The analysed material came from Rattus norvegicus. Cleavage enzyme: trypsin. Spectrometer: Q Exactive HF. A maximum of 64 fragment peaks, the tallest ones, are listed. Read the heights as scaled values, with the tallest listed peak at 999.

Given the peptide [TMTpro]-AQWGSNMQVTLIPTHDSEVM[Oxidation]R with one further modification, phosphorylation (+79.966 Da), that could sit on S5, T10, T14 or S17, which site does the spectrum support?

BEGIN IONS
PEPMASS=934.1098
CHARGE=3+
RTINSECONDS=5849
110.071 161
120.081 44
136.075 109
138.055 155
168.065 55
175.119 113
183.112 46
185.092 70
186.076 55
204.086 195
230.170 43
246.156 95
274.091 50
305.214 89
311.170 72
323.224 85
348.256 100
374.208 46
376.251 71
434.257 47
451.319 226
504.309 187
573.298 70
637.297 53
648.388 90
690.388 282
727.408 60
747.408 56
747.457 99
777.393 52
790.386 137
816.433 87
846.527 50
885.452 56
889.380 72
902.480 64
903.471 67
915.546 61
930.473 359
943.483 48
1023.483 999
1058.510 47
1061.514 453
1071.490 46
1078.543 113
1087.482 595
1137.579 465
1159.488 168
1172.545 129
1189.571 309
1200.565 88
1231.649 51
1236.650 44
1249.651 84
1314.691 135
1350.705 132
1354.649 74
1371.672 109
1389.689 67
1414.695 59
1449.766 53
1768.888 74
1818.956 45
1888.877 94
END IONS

S5 is the modified position, so the peptide reads [TMTpro]-AQWGS[Phospho]NMQVTLIPTHDSEVM[Oxidation]R. The modification must be on S5, not on T10, to fit b7 at 1159.488 and y12 at 1414.695. With the modification on S5 there is a fit to y9 at 1087.482, b7 at 1159.488 and y10 at 1200.565; with it on T14 there is not. Judged by y9 at 1087.482, b7 at 1159.488 and y10 at 1200.565, the fit is to S5 and not to S17.

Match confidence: very high
Peak assignments:
1023.483 y9-CH4SO
1087.482 y9
1061.514 b7-H3PO4
930.473 b6-H3PO4
1189.571 b8-H3PO4
690.388 b3
504.309 b2
1159.488 b7
110.071 imm. H
1350.705 y12-CH4SO
175.119 y1
348.256 a1
305.214 tag ion
1200.565 y10
816.433 b5-H3PO4
1249.651 y11-CH4SO
889.380 y7
376.251 b1
573.298 y5-CH4SO
1389.689 b10-H3PO4
1414.695 y12
747.408 b4
1449.766 y13-CH4SO
637.297 y5